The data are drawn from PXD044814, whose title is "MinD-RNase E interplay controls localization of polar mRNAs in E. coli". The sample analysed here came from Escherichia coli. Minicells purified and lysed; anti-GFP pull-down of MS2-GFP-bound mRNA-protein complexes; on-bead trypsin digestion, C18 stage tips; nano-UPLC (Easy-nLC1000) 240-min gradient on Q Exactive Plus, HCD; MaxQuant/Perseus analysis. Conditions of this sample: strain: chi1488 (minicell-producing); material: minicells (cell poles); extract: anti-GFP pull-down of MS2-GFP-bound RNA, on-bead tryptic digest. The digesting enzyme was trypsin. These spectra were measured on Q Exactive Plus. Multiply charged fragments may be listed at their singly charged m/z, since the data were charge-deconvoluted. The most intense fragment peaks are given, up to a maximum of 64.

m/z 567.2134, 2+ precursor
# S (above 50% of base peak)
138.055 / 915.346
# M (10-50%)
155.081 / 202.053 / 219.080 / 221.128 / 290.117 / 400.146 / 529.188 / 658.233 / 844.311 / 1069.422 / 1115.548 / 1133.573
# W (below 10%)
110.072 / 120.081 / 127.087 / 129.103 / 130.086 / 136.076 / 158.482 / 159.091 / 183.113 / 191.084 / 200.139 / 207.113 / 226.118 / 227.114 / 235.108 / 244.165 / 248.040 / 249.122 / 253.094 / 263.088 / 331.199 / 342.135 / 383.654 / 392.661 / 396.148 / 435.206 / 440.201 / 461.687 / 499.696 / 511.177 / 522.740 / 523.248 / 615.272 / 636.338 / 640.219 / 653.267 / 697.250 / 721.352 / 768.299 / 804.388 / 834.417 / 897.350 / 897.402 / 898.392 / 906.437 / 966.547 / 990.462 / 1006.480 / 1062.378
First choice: AM[Oxidation]AWEEHDE
Probability correct: 0.99
Mods: oxidation on M2
Calculated mass: 1132.4131 Da
Error: -0.8 ppm
Matched intensity: 41%
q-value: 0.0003
Residues whose order the peaks leave open: D8-E9
Peaks accounted for:
ion	m/z
immonium H	110.07
b2-CH4SO	155.08
immonium W	159.09
a2	191.08
b2	219.08
b3-CH4SO	226.12
y2	263.09
b3	290.12
internal EEH	396.15
y3	400.15
y4-H2O	511.18
y4	529.19
y5-H2O	640.22
y5	658.23
y6	844.31
y7	915.35
y8	1062.38